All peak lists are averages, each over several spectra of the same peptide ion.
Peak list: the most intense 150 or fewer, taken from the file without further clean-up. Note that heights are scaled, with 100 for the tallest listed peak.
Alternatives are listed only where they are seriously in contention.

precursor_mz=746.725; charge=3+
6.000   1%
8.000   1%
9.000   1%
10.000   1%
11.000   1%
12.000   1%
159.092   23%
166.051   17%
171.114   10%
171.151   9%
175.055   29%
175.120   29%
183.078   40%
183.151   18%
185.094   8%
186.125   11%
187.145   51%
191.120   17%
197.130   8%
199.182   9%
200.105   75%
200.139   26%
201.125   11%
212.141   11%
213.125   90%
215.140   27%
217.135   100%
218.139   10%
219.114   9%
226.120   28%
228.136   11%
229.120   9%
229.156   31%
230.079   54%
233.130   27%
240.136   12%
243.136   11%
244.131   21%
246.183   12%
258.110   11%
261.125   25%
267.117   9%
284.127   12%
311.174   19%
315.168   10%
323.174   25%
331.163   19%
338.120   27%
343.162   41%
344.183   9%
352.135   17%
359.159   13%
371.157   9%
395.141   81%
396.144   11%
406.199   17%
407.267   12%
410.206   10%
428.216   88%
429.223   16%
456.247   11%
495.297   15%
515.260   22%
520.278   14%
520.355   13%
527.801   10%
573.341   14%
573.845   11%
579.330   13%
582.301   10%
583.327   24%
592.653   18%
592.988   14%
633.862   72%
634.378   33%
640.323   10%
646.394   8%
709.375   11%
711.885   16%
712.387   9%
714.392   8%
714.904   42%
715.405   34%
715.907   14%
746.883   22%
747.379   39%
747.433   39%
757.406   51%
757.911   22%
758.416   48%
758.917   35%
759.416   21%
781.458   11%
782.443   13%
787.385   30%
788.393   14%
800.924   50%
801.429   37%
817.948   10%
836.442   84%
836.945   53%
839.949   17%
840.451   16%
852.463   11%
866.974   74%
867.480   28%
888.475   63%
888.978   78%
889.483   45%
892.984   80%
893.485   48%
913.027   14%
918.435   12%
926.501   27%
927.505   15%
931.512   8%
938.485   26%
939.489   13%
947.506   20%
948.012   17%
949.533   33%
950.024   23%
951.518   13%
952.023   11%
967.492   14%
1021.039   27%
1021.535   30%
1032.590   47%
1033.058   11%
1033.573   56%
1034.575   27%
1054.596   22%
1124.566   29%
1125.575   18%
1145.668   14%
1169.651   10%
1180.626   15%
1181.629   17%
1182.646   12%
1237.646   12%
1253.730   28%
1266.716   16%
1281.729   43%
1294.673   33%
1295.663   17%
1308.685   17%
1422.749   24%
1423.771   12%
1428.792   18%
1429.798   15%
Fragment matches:
y1 +R: 175.120
y5: 579.330
y9: 1032.590
y10 +L: 1145.668
y10^2+: 573.341
y13 +PAD: 1428.792
y13^2+: 714.904
y15^2+ +YS: 839.949
y16^2+ +P: 888.475
b2 +FA: 219.114
a2: 191.120
y10^2+ isotope: 573.845
y13^2+ isotope: 715.405
y13^2+ 2nd isotope: 715.907
y15^2+ isotope: 840.451
y16^2+ isotope: 888.978
y16^2+ 2nd isotope: 889.483
y13 isotope: 1429.798
Assignment: FAPFPYSPADLPIKDLAGYR
Est. probability: 0.90
Monoisotopic mass: 2237.1521 Da | Bonds covered: 8 of 19 | Order not fixed by the main ion series: F1-A2, P3-F4, Y6-S7, P8-D10, P12-D15, L16-Y19

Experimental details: The sample was taken from Escherichia coli. Fragmented by HCD.